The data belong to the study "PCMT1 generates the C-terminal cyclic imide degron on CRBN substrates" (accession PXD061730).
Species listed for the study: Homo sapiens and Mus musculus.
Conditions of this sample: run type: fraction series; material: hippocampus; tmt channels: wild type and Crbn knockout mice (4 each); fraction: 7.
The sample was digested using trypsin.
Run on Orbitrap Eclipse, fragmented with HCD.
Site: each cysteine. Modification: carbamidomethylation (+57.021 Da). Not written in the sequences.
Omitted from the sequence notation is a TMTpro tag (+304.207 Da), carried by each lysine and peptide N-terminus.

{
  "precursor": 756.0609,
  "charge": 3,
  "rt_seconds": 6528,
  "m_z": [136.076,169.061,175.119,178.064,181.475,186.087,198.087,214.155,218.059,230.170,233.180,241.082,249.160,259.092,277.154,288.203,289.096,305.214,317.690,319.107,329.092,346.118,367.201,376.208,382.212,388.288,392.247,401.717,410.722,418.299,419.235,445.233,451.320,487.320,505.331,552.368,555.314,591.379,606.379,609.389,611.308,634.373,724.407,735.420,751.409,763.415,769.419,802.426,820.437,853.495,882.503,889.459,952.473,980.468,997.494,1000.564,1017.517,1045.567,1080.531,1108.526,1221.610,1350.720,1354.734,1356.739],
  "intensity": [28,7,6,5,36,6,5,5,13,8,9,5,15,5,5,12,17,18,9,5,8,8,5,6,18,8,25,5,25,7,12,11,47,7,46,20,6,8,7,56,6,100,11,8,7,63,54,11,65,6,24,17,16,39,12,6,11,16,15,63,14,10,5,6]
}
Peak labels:
  136.08 imm Y
  218.06 internal-GC
  241.08 internal-EE-18
  249.16 internal-IY-28
  259.09 internal-EE
  277.15 internal-IY
  289.10 internal-CQ
  305.21 tag ion
  319.11 internal-CGT
  346.12 internal-GCQ
  376.21 y4-18^2
  392.25 b1
  451.32 y1
  487.32 b2-18
  505.33 b2
  552.37 y2
  591.38 y3-18
  606.38 a3
  609.39 y3
  634.37 b3
  735.42 a4
  751.41 y4-18
  763.42 b4
  769.42 y4
  802.43 b5-18
  820.44 b5
  882.50 y5
  952.47 a6
  980.47 b6
  1045.57 y6
  1080.53 a7
  1108.53 b7
  1221.61 b8
Call: SLEEGCQIYLCGTK 99%
PTMs: only the fixed ones
Calculated mass: 2265.1630 Da
Bonds covered: 13 of 13
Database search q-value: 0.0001
Order taken from the database: none